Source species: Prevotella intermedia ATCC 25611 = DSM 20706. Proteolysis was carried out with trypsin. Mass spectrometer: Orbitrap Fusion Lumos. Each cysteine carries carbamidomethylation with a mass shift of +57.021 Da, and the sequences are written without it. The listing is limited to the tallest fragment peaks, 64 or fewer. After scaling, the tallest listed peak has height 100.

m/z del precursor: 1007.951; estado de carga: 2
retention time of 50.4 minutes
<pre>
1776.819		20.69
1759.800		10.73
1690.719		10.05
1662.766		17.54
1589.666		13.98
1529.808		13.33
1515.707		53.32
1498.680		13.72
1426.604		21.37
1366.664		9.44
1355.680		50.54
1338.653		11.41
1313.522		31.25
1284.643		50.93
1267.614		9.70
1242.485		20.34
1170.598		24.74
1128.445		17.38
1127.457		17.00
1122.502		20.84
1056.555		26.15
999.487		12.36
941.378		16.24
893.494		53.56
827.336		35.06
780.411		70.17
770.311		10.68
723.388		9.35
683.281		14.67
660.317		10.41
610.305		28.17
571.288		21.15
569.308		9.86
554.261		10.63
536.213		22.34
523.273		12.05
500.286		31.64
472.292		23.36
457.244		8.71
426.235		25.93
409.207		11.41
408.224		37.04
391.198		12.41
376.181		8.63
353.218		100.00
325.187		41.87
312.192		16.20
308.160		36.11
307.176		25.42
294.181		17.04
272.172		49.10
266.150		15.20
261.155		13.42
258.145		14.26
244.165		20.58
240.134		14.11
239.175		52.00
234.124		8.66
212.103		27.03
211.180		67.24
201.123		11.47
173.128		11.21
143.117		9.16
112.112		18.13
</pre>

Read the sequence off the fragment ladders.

For the precursor at m/z 1007.951 in charge state 2+, the neutral mass is 2013.887 Da.

y-ion ladder, read starting at the C-terminus, from H2O plus a proton (19.018):
y2 261.155: +242.137 = possibly E + L/I, or K + N (order not shown)
y3 376.181: +115.026 = D
y4 536.213: +160.032 = C(+57.02)
y5 683.281: +147.068 = F
y6 770.311: +87.030 = S
y7 827.336: +57.025 = G
y8 941.378: +114.042 = N
y9 1127.457: +186.079 = W
y10 1242.485: +115.028 = a gap consistent with D
y11 1313.522: +71.037 = A
y12 1426.604: +113.082 = L/I
y13 1589.666: +163.062 = Y
y14 1690.719: +101.053 = T
From the final y ion to the full peptide (MH+): 324.18 = a stretch of undetermined residues

b-ion series, N-terminus onward, starting at 1.007 (a proton):
b2 212.103: +211.096 = possibly N + P (order not shown)
b3 325.187: +113.084 = L/I
b4 426.235: +101.048 = T

Together the steps give (211.096 Da)LTYLA(115.028 Da)WNGSFCD(242.137 Da), with each open stretch written as its mass. Leu and Ile weigh the same, so both are written L.

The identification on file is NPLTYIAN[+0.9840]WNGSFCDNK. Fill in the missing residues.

211.096 Da is NP, whose residues add up to 211.096.
115.028 Da is N[+0.9840], whose residues add up to 115.027.
242.137 Da is NK, whose residues add up to 242.138.
Whole peptide: calculated 2013.889 Da, measured 2013.887.

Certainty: 0.90
Runners-up: NPLTYIANWN[+0.9840]GSFCDNK (prob. 0.05)
Fragment matches, assuming the first: 261.16 [y2], 376.18 [y3], 536.21 [y4], 683.28 [y5], 770.31 [y6], 827.34 [y7], 941.38 [y8], 1127.46 [y9], 1242.49 [y10], 1313.52 [y11], 1426.60 [y12], 1589.67 [y13], 1690.72 [y14], 212.10 [b2], 325.19 [b3], 426.24 [b4], 307.18 [b3-H2O], 308.16 [b3-NH3], 408.22 [b4-H2O], 409.21 [b4-NH3], 571.29 [b5-H2O], 294.18 [int PLT-H2O], 312.19 [int PLT]